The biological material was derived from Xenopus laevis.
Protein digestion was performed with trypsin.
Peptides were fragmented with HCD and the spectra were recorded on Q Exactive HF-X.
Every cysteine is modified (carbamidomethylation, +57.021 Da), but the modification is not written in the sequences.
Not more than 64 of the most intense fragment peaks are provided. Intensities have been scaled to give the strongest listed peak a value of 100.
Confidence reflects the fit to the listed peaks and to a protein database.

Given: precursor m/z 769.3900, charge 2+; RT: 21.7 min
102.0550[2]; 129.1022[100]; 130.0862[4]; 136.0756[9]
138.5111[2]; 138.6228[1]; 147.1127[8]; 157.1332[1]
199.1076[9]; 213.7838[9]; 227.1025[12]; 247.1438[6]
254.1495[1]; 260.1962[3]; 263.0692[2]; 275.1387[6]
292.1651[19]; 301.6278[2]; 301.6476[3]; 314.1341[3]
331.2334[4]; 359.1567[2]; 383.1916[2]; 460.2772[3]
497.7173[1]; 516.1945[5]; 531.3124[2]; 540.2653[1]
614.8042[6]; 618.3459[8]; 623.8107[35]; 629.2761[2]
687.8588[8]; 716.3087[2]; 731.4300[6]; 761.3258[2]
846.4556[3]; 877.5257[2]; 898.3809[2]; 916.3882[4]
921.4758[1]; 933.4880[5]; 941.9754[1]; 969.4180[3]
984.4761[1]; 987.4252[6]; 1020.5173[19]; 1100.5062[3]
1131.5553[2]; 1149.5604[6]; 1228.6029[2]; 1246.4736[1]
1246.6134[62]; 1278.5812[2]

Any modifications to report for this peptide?
No, none to report.

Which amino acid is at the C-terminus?
K, lysine.

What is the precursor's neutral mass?
1536.765 Da, found by subtracting 1.00728 from the m/z and multiplying the difference by 2.

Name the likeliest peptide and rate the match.
YKPESSDLSAEAIK (0.99)

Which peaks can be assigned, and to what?
129.1022 y(1)-H2O, 1246.6134 y(12), 623.8107 y(12) 2+, 1020.5173 y(10), 292.1651 b(2), 227.1025 int(PE), 136.0756 Y immonium, 199.1076 int(PE-CO), 618.3459 y(6), 147.1127 y(1), 687.8588 y(13) 2+, 614.8042 y(12)-H2O 2+, 275.1387 b(2)-NH3, 1149.5604 y(11), 731.4300 y(7), 516.1945 int(PESSD), 933.4880 y(9), 331.2334 y(3), 130.0862 y(1)-NH3, 260.1962 y(2), 846.4556 y(8), 314.1341 int(PES), 460.2772 y(4), 531.3124 y(5), 1228.6029 y(12)-H2O, 629.2761 int(PESSDL), 102.0550 E immonium, 1278.5812 b(12), 1131.5553 y(11)-H2O, 359.1567 int(SAEA)

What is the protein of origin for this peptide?
Protein disulfide-isomerase (P4hb, Q7ZTJ5), residues 338 to 351; number of other genes with the same peptide: 1.